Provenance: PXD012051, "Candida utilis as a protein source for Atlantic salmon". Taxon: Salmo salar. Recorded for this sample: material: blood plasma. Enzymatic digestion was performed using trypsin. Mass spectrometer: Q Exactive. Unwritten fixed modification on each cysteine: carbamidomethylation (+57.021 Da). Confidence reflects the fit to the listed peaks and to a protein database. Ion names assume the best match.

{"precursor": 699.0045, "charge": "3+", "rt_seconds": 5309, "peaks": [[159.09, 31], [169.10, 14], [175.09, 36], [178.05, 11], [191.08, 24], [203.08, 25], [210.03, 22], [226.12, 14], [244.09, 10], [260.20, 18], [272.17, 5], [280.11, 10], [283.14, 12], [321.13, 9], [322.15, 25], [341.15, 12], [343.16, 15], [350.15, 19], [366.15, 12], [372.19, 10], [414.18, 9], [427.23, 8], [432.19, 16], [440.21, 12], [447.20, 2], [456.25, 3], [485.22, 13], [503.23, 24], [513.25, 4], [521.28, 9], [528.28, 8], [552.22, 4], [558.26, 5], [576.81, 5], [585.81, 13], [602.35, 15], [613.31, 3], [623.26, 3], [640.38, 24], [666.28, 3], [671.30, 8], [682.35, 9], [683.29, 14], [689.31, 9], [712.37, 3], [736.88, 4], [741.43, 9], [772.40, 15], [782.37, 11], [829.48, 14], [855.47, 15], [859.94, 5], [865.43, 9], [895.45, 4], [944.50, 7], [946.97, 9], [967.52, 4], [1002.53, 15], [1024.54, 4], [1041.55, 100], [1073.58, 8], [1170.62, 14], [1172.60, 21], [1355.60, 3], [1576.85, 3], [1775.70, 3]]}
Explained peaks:
  1041.55 y9
  175.09 a2
  159.09 Imm-W
  203.08 b2
  322.15 YW-28 internal
  1172.60 y10
  350.15 YW internal
  260.20 y2
  432.19 GDKM internal
  602.35 y5
  772.40 y14^2
  343.16 DQV internal
  683.29 PDQVNE internal
  829.48 y7
  341.15 PDQ internal
  440.21 PDQV internal
  366.15 b3
  372.19 AGDK internal
  244.09 DQ internal
  521.28 y9^2
  946.97 y16^2
  865.43 y15^2
  944.50 y8
  1024.54 y9-17
  552.22 b4
  736.88 y13^2
  623.26 b5
  456.25 NEVL internal
Proposed sequence: AMYWAGDKMPDQVNEVLK - 0.99
Mods: none | Calculated monoisotopic mass: 2093.9914 Da | Mass error: +0.1 ppm | Explained intensity: 56% | Protein: Apolipoprotein B-100 (LOC106571178, A0A1S3M854) | Location: 713-730 | Organism: Salmo salar | Measured neutral mass: 2093.992 Da